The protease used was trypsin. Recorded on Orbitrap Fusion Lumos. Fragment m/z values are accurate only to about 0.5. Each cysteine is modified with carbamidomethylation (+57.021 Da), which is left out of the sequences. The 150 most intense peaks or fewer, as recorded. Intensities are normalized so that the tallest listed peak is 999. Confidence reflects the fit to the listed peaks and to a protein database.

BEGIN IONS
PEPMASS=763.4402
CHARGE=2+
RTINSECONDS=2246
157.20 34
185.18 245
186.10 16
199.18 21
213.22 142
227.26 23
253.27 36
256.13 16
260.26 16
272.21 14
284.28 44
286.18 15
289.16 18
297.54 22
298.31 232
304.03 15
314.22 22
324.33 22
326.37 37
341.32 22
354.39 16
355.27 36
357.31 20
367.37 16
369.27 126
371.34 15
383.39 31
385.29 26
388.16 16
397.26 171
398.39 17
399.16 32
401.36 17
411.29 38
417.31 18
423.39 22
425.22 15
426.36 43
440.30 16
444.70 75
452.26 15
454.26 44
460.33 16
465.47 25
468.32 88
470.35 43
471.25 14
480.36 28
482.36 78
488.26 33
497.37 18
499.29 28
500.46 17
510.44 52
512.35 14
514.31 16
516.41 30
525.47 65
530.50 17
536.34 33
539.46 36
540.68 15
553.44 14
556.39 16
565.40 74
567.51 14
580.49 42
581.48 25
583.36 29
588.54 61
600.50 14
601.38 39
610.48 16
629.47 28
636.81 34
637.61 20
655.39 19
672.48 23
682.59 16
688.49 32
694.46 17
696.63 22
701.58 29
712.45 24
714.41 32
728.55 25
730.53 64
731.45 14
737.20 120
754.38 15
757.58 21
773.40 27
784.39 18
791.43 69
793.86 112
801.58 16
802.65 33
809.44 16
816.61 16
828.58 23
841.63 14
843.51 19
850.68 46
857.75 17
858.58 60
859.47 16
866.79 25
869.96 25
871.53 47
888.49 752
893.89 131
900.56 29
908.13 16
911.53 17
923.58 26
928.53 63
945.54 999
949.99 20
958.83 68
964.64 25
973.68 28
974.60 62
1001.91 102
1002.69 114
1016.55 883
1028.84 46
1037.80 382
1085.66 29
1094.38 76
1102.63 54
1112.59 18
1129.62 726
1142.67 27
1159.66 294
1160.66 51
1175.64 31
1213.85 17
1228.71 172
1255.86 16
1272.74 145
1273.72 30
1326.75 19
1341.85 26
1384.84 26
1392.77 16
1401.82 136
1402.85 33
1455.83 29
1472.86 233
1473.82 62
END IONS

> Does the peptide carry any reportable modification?
Nope.

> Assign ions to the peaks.
791.43 y6, 888.49 y7, 945.54 y8, 1016.55 y9, 1129.62 y10, 1228.71 y11, 1341.85 y12, 185.18 b2, 298.31 b3, 397.26 b4, 510.44 b5, 581.48 b6, 385.29 y3-NH3, 773.40 y6-H2O, 871.53 y7-NH3, 928.53 y8-NH3, 369.27 a4, 482.36 a5, 398.39 b4 M+1

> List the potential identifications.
{"ALLVLAGPPEYLNR": "99%"}